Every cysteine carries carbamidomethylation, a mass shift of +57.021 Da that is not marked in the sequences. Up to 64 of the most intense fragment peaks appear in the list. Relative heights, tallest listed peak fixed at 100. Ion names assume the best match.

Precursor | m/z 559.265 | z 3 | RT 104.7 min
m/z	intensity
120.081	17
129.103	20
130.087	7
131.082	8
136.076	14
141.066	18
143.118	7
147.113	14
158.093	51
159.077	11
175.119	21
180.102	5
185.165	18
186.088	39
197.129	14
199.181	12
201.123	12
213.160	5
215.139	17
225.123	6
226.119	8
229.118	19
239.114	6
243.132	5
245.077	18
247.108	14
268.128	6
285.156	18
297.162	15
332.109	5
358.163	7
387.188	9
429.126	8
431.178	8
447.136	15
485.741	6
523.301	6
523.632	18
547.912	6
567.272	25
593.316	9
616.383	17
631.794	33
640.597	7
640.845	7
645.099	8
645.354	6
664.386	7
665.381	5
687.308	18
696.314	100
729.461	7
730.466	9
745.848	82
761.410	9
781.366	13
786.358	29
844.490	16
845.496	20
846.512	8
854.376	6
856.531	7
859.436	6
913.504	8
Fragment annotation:
y10^2+	696.314
y11^2+	745.848
a2	158.093
b2	186.088
y9^2+	631.794
y8^2+	567.272
y1	175.119
internal VE	229.118
y10-H2O^2+	687.308
b3	285.156
immonium F	120.081
y4^2+	297.162
immonium Y	136.076
y12^2+	781.366
internal VE-CO	201.123
y4	593.316
internal VEE	358.163
y7^2+	485.741
y6-NH3	854.376
b3-NH3	268.128
Match: NAVEEYVYDFRDR
Match probability: 0.99
Mods: none; Calculated mass: 1674.7638 Da; Intensity explained: 53%; From protein: Heat shock 70 kDa protein 4L (HSPA4L, O95757); Residues: 622-634; Organism: Homo sapiens; Observed mass: 1674.773 Da

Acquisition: The sample analysed here came from Homo sapiens. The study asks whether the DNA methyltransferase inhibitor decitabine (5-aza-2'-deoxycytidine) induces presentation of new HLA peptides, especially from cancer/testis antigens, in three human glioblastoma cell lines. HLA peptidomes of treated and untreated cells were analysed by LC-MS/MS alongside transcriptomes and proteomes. Experimental condition: material: glioblastoma cell line cells. The experiment used HCD for fragmentation.